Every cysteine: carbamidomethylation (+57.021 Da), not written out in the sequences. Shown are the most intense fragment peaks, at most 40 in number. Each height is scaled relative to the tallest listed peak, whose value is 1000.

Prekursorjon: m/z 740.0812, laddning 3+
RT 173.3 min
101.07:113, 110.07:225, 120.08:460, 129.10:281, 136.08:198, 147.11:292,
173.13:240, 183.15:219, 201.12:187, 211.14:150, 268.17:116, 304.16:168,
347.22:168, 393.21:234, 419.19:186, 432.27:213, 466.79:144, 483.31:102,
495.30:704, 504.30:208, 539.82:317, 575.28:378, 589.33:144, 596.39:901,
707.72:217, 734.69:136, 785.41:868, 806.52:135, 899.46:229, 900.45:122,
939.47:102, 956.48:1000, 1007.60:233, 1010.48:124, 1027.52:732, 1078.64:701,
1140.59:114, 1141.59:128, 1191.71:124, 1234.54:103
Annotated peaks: y2 +RE 304.16; y3 +D 419.19; y5 +GV 575.28; y7 +PL 785.41; y7 2+ 393.21; y8 +N 899.46; y9 +G 956.48; y10 +A 1027.52; y11 +I 1140.59; b4 483.31; b5 +L 596.39; b6 2+ +P 347.22; b7 +L 806.52; b8 2+ +G 432.27; b10 +SG 1007.60; b10 2+ 504.30; b11 +A 1078.64; b11 2+ 539.82; b12 +I 1191.71; y9-NH3 939.47; y10-NH3 1010.48; b9-H2O 2+ 466.79; b10-H2O 2+ 495.30; LP-CO internal 183.15; LP internal 211.14; PLG internal 268.17
Best match: RINVLPLGSGAIAGNPLGVDRE, firm, 99%
PTMs: none; Error: -0.5 ppm; Explained intensity: 75%; Bond coverage: 14 of 21; Taxon: Homo sapiens; Precursor neutral mass: 2217.222 Da; Order not shown by the fragments: R1-V4, S9-G10, P16-L17, G18-V19, R21-E22

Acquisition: organism=Homo sapiens. Sample details: method: Q Exactive, LC-MS/MS. For these spectra the fragmentation method was HCD.